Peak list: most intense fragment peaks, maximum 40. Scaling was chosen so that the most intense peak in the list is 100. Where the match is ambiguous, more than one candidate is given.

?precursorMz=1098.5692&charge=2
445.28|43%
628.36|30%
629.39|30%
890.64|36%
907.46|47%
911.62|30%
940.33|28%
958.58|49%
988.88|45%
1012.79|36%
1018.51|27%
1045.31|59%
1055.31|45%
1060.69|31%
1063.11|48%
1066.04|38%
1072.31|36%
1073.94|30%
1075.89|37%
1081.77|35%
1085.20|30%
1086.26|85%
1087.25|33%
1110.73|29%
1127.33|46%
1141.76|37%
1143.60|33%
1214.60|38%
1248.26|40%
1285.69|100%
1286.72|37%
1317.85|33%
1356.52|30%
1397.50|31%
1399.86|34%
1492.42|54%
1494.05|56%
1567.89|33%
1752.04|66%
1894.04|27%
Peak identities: y4 445.28, y6 +AL 629.39, y9 +EAE 958.58, y11 +QQ 1214.60, y12 +A 1285.69, b6 628.36, b9 +AVI 911.62, b11 +AQ 1110.73, b15 1567.89, b17 +AL 1752.04, b19 +AA 1894.04, y9-H2O 940.33, y12+i 1286.72
Possible peptides:
1) QADAELAVIAQQEAEALAAQR (90%)
Modified residues: none | Chemical formula: C92H154N28O34 | Error: +2.6 ppm | Matched intensity: 33% | Residues whose order the peaks leave open: Q1-L6, A7-I9, E13-E15, A16-L17, Q20-R21

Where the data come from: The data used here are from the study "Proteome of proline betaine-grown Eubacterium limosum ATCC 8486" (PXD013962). The analysed material came from Eubacterium limosum. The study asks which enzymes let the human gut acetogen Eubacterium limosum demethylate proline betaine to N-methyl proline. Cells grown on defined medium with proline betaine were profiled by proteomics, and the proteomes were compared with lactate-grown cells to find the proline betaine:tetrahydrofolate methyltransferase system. Sample conditions: strain: ATCC 8486; material: cells; medium: defined medium with 50 mM proline betaine; treatment: growth substrate proline betaine. Proteins were digested with trypsin. The mass spectrometer used for acquisition was Orbitrap Fusion. The fragment scans are low resolution (about ±0.5 m/z).